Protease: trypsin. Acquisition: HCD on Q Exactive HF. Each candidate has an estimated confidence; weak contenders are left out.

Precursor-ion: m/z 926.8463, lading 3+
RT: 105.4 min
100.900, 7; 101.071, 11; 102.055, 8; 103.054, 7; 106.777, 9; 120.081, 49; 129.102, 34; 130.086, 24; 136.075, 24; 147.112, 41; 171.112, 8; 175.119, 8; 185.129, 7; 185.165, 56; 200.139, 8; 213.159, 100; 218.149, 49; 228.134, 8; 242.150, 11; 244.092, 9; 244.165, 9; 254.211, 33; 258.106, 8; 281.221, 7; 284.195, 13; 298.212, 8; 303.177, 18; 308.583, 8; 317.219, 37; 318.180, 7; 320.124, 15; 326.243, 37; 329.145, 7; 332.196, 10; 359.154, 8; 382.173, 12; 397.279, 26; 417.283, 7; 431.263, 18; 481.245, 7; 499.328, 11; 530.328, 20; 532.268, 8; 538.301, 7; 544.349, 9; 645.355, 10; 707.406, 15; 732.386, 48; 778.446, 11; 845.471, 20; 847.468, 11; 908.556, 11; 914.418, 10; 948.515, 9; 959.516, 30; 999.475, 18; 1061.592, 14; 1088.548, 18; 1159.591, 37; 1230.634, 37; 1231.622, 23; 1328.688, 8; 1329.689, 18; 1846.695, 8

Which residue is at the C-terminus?
Lysine, written K.

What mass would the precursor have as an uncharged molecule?
It is 2777.517 Da, since (m/z − 1.00728) × 3 gives that value.

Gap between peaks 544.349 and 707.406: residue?
Measured gap 163.057 versus residue mass 163.063: a match to tyrosine (Y).

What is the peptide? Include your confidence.
VLLAFYASTIVSALVAAENLSDNVVAK (99%)

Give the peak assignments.
147.112: y1 | 218.149: y2 | 317.219: y3 | 530.328: y5 | 645.355: y6 | 732.386: y7 | 845.471: y8 | 959.516: y9 | 1088.548: y10 | 1159.591: y11 | 1230.634: y12 | 1329.689: y13 | 213.159: b2 | 326.243: b3 | 397.279: b4 | 544.349: b5 | 707.406: b6 | 778.446: b7 | 129.102: y1-H2O | 130.086: y1-NH3 | 200.139: y2-H2O | 847.468: b8-H2O | 948.515: b9-H2O | 1061.592: b10-H2O | 185.165: a2 | 171.112: internal VA | 185.129: internal LA | 228.134: internal NL | 242.150: internal VAA | 244.092: internal EN | 284.195: internal ALV | 298.212: internal LLA | 329.145: internal DNV | 332.196: internal LAF | 382.173: internal AFY | 102.055: imm E | 120.081: imm F | 136.075: imm Y